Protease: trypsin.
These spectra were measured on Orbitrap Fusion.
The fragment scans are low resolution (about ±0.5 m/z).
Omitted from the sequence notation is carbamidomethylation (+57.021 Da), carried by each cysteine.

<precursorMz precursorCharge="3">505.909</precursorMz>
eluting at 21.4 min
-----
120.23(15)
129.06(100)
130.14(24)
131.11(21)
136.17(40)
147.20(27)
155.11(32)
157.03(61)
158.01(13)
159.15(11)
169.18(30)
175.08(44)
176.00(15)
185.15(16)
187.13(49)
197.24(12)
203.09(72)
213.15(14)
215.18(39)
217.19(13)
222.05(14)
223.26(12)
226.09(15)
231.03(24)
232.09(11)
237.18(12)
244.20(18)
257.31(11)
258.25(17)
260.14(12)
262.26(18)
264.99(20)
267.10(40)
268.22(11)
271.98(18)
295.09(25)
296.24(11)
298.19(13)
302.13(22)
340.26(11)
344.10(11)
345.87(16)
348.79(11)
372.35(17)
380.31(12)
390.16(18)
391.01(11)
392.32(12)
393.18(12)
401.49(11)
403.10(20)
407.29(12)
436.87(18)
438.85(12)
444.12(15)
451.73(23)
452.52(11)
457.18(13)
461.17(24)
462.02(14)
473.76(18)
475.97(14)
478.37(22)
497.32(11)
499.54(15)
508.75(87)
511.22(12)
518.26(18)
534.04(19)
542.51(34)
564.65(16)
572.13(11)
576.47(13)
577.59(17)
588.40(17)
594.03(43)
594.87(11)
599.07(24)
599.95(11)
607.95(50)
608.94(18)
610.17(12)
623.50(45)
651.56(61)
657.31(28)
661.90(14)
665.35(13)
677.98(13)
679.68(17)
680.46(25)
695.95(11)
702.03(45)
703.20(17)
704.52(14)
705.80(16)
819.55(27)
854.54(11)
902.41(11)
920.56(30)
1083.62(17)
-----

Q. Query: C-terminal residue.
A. It is lysine (K).

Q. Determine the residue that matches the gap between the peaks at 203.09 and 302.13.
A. Gap of 99.04 observed, consistent with residue mass 99.07 for valine (V).

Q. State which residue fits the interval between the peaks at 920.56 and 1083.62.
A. Here the gap is 163.06, a match for tyrosine (Y) with its residue mass of 163.06.

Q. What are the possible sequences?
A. SDVMYTDWKKDK, 0.99

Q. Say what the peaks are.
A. y1-H2O 129.06, b2 203.09, y9++ 607.95, a2 175.08, immonium Y 136.17, y8++ 542.51, y7 920.56, y10++ 657.31, y1 147.20, y6 819.55, b3 302.13, y3 390.16, y2 262.26, y4 518.26, y2-H2O 244.20, y8 1083.62, b2-H2O 185.15, y5 704.52

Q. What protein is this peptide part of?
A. Alpha-1-acid glycoprotein 2 (ORM2, P19652), residues 171 to 182.

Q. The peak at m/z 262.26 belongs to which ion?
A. Ion y2 is the peak at m/z 262.26: the last 2 residues (DK), charge 1+.

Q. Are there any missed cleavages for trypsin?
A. 2 altogether: after K9 and K10.